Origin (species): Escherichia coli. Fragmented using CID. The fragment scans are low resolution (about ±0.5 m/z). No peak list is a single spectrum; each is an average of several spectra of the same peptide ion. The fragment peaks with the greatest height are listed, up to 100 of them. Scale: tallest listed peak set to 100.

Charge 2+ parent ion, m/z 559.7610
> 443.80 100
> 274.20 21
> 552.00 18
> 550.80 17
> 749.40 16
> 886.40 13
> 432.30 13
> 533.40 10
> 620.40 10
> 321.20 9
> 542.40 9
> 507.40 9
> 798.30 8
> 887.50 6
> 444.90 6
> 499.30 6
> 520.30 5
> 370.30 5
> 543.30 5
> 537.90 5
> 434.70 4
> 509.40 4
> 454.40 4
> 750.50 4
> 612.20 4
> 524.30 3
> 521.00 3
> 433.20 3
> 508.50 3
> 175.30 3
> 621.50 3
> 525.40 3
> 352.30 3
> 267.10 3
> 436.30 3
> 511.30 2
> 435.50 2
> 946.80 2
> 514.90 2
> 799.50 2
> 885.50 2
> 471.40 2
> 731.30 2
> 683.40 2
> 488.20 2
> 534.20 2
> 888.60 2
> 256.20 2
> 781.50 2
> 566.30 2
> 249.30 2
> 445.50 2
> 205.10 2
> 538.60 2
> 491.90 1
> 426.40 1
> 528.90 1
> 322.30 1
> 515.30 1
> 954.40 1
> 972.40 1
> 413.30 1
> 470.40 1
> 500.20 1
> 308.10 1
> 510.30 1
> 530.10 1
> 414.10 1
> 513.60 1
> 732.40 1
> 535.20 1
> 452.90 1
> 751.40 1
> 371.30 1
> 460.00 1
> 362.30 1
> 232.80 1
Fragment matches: 321.20 [y3 +SSK], 436.30 [y4 +D], 507.40 [y5 +A], 620.40 [y6 +I], 749.40 [y7 +E], 886.40 [y8 +H], 443.80 [y8 2+], 509.40 [y9 2+ +M], 370.30 [b3 +TMH], 499.30 [b4 +E], 612.20 [b5 +I], 683.40 [b6 +A], 798.30 [b7 +D], 885.50 [b8 +S], 731.30 [y7-H2O], 352.30 [b3-H2O], 550.80 [p-H2O 2+], 371.30 [b3 iso1], 500.20 [b4 iso1], 508.50 [y5 iso1], 621.50 [y6 iso1], 750.50 [y7 iso1], 887.50 [y8 iso1]
Assignment: TMHEIADSSK (99%)
Modified residues: none; Explained intensity: 56%; Backbone bonds with an ion: 8 of 9; Organism: Escherichia coli